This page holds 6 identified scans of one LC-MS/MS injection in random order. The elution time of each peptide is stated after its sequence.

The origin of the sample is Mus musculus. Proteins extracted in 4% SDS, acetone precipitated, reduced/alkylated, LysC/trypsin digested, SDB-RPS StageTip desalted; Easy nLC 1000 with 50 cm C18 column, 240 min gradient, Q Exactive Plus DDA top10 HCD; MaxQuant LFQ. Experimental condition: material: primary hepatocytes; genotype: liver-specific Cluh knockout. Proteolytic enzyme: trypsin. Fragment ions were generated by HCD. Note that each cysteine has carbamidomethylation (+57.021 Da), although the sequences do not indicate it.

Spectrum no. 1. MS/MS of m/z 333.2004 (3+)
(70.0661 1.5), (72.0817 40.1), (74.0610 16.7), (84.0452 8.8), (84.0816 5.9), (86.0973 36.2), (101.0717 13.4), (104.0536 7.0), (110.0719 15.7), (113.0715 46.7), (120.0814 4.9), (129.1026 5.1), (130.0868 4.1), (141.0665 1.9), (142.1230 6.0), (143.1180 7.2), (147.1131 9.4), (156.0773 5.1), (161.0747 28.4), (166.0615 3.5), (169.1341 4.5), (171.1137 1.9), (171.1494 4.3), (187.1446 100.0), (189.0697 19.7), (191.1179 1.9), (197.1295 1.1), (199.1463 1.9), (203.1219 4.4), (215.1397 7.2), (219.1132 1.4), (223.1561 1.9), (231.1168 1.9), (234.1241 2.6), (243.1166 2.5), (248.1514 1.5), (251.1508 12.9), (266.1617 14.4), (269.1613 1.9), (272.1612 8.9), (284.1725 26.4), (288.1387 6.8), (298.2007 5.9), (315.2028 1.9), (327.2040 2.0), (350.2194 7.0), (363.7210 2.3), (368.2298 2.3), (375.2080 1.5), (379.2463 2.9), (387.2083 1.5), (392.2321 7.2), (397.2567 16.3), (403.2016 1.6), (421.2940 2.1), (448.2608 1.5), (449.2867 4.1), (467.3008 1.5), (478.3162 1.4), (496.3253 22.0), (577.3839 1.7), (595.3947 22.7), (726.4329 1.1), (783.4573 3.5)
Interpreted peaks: y1 +K = 147.1131; y1(2+) = 74.0610; y2 +H = 284.1725; y3 +I = 397.2567; y4 +V = 496.3253; y5 +V = 595.3947; y5(2+) = 298.2007; y6 +M = 726.4329; y6(2+) = 363.7210; y7 +G = 783.4573; y7(2+) = 392.2321; b2 +TI = 215.1397; b3 +G = 272.1612; b4 +M = 403.2016; y1-18 = 129.1026; y1-17 = 130.0868; y2-18 = 266.1617; y3-18 = 379.2463; y4-18 = 478.3162; b2-18 = 197.1295; a2 = 187.1446; a4 = 375.2080; internal IG-28 = 143.1180; internal GM-28 = 161.0747; internal IG = 171.1137; internal VV-28 = 171.1494; internal GM = 189.0697; internal VV = 199.1463; internal MV-28 = 203.1219; internal IH-28 = 223.1561; internal MV = 231.1168; internal IH = 251.1508; internal GMV = 288.1387; internal VIH = 350.2194; internal GMVV = 387.2083; internal VVIH = 449.2867; immonium V = 72.0817; immonium K-17 = 84.0816; immonium L/I = 86.0973; immonium M = 104.0536; immonium H = 110.0719
Leading candidate: TIGMVVIHK
Est. probability: 0.99
Recorded at 74.8 min

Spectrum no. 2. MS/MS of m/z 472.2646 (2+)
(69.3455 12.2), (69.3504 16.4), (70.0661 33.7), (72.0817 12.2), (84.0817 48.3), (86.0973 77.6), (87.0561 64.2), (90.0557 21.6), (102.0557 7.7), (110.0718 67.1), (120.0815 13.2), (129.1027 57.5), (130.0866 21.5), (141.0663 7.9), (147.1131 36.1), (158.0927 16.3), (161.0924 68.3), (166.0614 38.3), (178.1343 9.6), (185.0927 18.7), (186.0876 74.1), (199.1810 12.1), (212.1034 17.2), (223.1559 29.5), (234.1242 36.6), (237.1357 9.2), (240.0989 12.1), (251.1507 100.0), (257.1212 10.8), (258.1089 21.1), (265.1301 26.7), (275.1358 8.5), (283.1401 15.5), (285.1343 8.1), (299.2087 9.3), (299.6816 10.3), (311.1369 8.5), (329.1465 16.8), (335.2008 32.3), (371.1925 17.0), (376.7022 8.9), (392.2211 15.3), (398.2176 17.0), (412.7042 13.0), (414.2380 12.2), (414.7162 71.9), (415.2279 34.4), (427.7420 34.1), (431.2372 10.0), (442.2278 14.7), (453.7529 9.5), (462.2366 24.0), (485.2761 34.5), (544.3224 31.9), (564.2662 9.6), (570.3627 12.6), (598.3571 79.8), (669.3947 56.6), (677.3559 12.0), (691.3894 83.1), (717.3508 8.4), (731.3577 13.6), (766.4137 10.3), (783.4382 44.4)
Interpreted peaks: y1 +A = 90.0557; y2 +A = 161.0924; y3 +N = 275.1358; b3 +KVA = 299.2087; b4 +D = 414.2380; b5 +A = 485.2761; b6 +L = 598.3571; b6(2+) = 299.6816; b7 +A = 669.3947; b7(2+) = 335.2008; b8 +N = 783.4382; b8(2+) = 392.2211; b9(2+) +A = 427.7420; y3-17 = 258.1089; y4-17 = 329.1465; y5-17 = 442.2278; b8-17 = 766.4137; a6 = 570.3627; internal ADAL = 371.1925; immonium V = 72.0817; immonium K-17 = 84.0817; immonium L/I = 86.0973; immonium N = 87.0561
Leading candidate: KVADALANAA
Est. probability: 0.99
Recorded at 53.5 min

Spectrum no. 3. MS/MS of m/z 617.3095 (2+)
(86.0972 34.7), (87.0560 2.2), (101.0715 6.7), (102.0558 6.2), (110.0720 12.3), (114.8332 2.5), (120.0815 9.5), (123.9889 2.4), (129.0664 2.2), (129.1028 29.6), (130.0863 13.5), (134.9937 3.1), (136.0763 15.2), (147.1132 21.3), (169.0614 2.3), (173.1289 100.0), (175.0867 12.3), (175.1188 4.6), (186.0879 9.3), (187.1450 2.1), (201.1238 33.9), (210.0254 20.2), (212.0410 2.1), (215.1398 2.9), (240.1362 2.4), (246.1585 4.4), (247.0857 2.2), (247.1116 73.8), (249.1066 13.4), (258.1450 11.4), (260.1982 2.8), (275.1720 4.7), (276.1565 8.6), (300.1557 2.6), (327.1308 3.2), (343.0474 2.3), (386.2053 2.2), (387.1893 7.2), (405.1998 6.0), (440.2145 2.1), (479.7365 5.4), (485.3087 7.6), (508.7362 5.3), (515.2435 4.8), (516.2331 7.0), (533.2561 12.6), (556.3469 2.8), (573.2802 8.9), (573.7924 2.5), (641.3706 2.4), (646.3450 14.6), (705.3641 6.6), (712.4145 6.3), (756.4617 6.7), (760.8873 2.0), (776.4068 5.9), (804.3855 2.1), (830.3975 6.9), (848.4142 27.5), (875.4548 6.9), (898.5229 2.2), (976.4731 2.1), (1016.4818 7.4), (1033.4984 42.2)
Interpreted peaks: y1 +K = 147.1132; y2 +E = 276.1565; y3 +E = 405.1998; y4 +Q = 533.2561; y5 +L = 646.3450; y6 +W[Oxidation] = 848.4142; y7 +Q = 976.4731; y8 +G = 1033.4984; y9(2+) +L = 573.7924; b2 +SL = 201.1238; b3 +G = 258.1450; b4 +Q = 386.2053; y1-18 = 129.1028; y1-17 = 130.0863; y3-18 = 387.1893; y4-18 = 515.2435; y4-17 = 516.2331; y6-18 = 830.3975; y7-18(2+) = 479.7365; y8-17 = 1016.4818; y8-17(2+) = 508.7362; b3-18 = 240.1362; a2 = 173.1289; internal GQ = 186.0879; immonium L/I = 86.0972; immonium Q = 101.0715; immonium E = 102.0558
Leading candidate: SLGQW[Oxidation]LQEEK
Est. probability: 0.90
Recorded at 91.1 min

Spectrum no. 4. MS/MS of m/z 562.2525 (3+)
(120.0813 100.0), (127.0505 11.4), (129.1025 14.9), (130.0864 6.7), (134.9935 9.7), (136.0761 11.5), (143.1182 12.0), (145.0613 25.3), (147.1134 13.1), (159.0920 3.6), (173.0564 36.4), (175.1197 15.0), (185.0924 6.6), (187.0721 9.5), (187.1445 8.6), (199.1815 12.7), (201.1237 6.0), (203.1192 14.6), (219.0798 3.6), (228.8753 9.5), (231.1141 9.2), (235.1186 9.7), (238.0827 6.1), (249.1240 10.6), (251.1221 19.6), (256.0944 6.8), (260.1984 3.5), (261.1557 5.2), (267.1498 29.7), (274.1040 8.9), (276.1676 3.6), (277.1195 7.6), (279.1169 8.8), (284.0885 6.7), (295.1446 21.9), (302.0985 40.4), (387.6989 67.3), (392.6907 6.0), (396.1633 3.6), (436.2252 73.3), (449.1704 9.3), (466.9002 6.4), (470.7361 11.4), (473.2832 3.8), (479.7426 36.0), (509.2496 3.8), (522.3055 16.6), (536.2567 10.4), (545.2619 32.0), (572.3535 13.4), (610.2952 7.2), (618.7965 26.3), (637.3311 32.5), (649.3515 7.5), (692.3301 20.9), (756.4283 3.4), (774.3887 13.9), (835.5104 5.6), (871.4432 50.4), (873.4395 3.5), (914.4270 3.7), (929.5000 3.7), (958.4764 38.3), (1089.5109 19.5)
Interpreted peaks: y1 +R = 175.1197; y2 +T = 276.1676; y4 +FV = 522.3055; y5 +D = 637.3311; y6 +H = 774.3887; y6(2+) = 387.6989; y7 +P = 871.4432; y7(2+) = 436.2252; y8 +S = 958.4764; y8(2+) = 479.7426; y9 +M = 1089.5109; y9(2+) = 545.2619; y10(2+) +F = 618.7965; y11(2+) +F = 692.3301; b2 +N[Deamidated]G = 173.0564; b3 +E = 302.0985; b4 +F = 449.1704; y8-18(2+) = 470.7361; y9-18(2+) = 536.2567; b3-18 = 284.0885; a2 = 145.0613; a3 = 274.1040; internal SP = 185.0924; internal GE = 187.0721; internal VT = 201.1237; internal MS = 219.0798; internal PH = 235.1186; internal EF-28 = 249.1240; internal FM-28 = 251.1221; internal FF-28 = 267.1498; internal EF = 277.1195; internal FM = 279.1169; internal FF = 295.1446; immonium F = 120.0813
Leading candidate: N[Deamidated]GEFFMSPHDFVTR
Est. probability: 0.98
Recorded at 149.4 min

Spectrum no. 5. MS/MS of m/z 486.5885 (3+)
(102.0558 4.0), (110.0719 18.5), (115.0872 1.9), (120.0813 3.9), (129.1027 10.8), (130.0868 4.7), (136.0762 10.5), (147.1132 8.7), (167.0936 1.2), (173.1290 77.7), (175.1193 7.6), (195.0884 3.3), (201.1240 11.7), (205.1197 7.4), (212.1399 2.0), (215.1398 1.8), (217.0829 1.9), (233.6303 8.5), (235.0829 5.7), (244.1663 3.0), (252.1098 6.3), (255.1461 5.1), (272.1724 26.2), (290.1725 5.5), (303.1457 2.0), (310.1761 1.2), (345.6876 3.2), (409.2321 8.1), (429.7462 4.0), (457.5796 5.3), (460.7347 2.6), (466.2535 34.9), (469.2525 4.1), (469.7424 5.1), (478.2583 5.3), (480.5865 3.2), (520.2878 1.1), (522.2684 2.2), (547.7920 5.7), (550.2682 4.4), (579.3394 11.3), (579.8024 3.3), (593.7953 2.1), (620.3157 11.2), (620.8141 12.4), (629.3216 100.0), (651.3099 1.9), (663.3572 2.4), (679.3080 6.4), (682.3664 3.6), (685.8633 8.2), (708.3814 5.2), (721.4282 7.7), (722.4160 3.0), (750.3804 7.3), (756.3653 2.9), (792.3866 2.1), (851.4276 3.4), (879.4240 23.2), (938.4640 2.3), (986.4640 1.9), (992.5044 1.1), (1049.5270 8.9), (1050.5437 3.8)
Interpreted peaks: y1 +R = 175.1193; y2 +P = 272.1724; y3 +H = 409.2321; y3(2+) = 205.1197; y4 +G = 466.2535; y4(2+) = 233.6303; y5 +L = 579.3394; y5(2+) = 290.1725; y6 +E = 708.3814; y8 +TE = 938.4640; y8(2+) = 469.7424; y9(2+) +R = 547.7920; y10(2+) +Y = 629.3216; y11(2+) +L = 685.8633; y11(3+) = 457.5796; b2 +SL = 201.1240; b4 +YR = 520.2878; b6 +TE = 750.3804; b7 +E = 879.4240; b8 +L = 992.5044; b9 +G = 1049.5270; b10(2+) +H = 593.7953; y2-17 = 255.1461; y6-18(2+) = 345.6876; y8-18(2+) = 460.7347; y10-18(2+) = 620.3157; y10-17(2+) = 620.8141; a2 = 173.1290; a7 = 851.4276; precursor-18(3+) = 480.5865; internal GH-28 = 167.0936; internal GH = 195.0884; immonium E = 102.0558; immonium H = 110.0719; immonium Y = 136.0762
Leading candidate: SLYRTEELGHPR
Est. probability: 0.99
Recorded at 46.2 min

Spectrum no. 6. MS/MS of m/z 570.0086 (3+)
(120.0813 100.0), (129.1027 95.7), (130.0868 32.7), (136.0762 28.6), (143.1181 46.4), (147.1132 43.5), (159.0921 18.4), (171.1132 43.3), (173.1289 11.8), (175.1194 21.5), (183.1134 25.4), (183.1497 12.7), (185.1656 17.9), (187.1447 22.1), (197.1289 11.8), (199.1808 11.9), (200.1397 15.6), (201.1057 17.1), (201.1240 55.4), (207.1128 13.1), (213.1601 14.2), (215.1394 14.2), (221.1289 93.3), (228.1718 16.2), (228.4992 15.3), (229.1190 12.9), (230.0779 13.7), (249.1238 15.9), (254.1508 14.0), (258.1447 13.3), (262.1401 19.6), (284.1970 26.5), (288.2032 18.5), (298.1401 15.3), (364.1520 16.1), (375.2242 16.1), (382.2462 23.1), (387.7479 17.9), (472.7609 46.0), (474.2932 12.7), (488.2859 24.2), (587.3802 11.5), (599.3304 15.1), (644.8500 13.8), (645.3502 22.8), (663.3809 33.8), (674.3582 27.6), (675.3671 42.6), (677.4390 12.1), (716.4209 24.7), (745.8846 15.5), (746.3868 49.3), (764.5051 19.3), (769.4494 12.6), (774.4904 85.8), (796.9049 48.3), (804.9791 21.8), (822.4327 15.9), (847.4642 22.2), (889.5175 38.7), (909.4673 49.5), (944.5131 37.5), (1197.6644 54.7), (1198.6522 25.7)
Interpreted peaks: y1 +K = 147.1132; y2 +N[Deamidated] = 262.1401; y3 +L = 375.2242; y4 +V = 474.2932; y5 +I = 587.3802; y6 +E = 716.4209; y7 +M = 847.4642; y8 +P = 944.5131; y8(2+) = 472.7609; y11 +PGV = 1197.6644; y11(2+) = 599.3304; y12(2+) +K = 663.3809; y14(2+) +IV = 769.4494; y15(2+) +A = 804.9791; b2 +VA = 171.1132; b3 +I = 284.1970; b8 = 764.5051; y1-18 = 129.1027; y1-17 = 130.0868; b10-17(2+) = 488.2859; a2 = 143.1181; internal PGV = 254.1508; internal VKPG = 382.2462
Leading candidate: VAIVKPGVPMEIVLN[Deamidated]K
Est. probability: 0.99
Recorded at 151.4 min